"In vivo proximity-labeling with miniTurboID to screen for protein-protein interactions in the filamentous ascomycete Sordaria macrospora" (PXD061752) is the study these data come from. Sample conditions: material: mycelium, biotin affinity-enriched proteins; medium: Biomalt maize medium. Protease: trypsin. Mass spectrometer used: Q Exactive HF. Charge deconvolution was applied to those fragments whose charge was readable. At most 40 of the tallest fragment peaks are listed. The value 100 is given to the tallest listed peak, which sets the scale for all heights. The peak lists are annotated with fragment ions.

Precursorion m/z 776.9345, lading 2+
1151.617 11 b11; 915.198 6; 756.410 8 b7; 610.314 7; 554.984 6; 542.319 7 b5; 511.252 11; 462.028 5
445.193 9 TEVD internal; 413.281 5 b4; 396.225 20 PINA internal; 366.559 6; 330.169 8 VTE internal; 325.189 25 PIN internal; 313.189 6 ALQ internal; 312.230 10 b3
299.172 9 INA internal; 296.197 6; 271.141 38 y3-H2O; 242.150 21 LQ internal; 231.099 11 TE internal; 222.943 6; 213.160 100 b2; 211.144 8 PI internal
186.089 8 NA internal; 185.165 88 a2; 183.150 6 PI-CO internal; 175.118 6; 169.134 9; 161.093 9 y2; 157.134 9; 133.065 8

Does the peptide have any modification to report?
No, none.

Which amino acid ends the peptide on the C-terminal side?
That is alanine (A).

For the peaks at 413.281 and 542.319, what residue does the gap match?
The spacing comes out at 129.038. That corresponds to glutamate (E), residue mass 129.043.

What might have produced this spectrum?
VIVTEVDPINALQAA
Reliability: 0.99